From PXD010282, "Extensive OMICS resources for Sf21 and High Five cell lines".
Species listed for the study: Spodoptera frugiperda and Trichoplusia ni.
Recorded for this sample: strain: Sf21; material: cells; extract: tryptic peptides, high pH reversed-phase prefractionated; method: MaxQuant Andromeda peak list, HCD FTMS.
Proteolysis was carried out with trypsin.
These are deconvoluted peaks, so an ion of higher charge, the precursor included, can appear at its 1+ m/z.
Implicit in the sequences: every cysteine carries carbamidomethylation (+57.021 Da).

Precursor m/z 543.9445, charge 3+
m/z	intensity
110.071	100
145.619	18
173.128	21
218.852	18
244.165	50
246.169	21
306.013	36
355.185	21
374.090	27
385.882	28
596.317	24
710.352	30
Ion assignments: y2 +PK = 244.17; b6 = 596.32; b7 +N = 710.35
Potential peptides:
- RPPTGSNANTTTSTPK, 60%